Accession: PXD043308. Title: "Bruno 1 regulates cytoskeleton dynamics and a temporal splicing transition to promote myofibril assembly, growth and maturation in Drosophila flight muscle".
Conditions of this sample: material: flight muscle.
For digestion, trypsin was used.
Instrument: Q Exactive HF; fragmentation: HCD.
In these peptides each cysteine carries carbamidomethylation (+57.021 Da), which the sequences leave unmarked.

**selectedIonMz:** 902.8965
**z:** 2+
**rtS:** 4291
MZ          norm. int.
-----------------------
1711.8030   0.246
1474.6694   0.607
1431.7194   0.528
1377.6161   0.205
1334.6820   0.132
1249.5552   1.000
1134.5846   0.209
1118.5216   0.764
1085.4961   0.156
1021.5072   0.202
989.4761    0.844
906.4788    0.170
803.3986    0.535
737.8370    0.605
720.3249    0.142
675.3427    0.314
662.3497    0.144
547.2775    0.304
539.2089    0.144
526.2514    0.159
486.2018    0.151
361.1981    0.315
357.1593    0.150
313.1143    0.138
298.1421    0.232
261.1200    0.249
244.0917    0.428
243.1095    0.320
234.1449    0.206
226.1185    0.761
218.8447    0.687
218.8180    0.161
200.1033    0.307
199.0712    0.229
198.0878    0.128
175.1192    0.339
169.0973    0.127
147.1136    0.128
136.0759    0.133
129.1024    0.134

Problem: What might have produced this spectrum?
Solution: {"DTNPQMEWQQWWR": 0.99}

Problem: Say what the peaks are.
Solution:
175.1192: y1 +R
361.1981: y2 +W
547.2775: y3 +W
675.3427: y4 +Q
803.3986: y5 +Q
989.4761: y6 +W
1118.5216: y7 +E
1249.5552: y8 +M
1377.6161: y9 +Q
1474.6694: y10 +P
737.8370: y10++
199.0712: b2-H2O
313.1143: b3-H2O
539.2089: b5-NH3
226.1185: internal PQ
357.1593: internal PQM
486.2018: internal PQME
Probable co-eluting peptide: GDAQPAEIDMLWEISK (2+, m/z 901.94): y1 147.1136, y2 234.1449, b3 244.0917, y5 662.3497, y7 906.4788, y8 1021.5072, y9 1134.5846, y12 1431.7194